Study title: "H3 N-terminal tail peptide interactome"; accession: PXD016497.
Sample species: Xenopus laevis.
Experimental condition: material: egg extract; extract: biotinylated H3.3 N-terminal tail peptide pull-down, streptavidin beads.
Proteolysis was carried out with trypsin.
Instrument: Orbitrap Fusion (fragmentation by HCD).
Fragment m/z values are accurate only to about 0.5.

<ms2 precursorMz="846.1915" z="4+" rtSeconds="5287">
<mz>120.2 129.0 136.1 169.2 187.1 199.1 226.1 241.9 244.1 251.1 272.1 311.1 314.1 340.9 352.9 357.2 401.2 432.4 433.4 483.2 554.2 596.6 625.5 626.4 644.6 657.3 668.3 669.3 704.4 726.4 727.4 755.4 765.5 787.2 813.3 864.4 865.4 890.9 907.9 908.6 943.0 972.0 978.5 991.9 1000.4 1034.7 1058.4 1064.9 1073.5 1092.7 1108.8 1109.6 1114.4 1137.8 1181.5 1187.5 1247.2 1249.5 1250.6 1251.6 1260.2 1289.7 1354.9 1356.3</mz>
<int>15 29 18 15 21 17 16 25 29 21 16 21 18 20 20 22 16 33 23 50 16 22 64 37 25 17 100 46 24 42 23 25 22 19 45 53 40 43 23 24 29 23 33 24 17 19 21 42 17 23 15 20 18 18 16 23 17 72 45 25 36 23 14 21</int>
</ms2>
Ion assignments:
mz,ion
120.2,imm. F
136.1,imm. Y
272.1,y2
357.2,b3
483.2,y4
554.2,y5 or y10 2+
668.3,y6
669.3,y6 iso1
864.4,y8
907.9,b16 2+
978.5,y9
1064.9,b19 2+
1187.5,b10
Putative peptide: IKDIRVLYGETPWGVSPICFENPVNAPNPR (prob. 99%)
Modifications: none
Chemical formula: C154H237N41O43S
Mass error: +0.9 ppm
Intensity explained: 26%
Bonds covered: 9 of 29
Source protein: acetyl-CoA carboxylase (LOC108715603, A0A1L8HZX3)
Measured neutral mass: 3380.737 Da